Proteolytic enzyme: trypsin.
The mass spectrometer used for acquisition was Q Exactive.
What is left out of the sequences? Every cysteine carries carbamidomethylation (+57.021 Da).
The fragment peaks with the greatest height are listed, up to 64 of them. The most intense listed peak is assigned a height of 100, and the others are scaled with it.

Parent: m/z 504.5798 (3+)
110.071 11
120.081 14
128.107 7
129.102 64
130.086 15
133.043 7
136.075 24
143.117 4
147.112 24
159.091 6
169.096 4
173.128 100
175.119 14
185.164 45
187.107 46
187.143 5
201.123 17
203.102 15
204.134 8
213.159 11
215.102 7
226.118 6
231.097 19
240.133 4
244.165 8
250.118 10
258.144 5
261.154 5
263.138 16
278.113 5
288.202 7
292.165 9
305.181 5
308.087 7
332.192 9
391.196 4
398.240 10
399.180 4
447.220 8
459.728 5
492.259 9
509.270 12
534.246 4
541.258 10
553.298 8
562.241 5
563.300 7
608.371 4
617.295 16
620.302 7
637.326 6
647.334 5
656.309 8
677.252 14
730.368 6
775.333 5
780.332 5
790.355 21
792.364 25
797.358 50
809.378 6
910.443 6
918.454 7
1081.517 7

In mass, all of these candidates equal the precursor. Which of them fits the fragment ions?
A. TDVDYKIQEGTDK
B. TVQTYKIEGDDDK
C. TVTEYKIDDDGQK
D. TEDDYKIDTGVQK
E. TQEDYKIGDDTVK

TVTEYKIDDDGQK, option C. The matched b and y ions number 1 for A, 3 for B, 11 for C, 3 for D and 1 for E.

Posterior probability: 0.99
Peak identities:
173.128	a2
129.102	y1-H2O
136.075	Y immonium
147.112	y1
790.355	y7
201.123	b2
130.086	y1-NH3
541.258	y9++
332.192	y3
447.220	y4
656.309	y11++
918.454	y8
1081.517	y9
562.241	y5
459.728	y8++
258.144	y2-NH3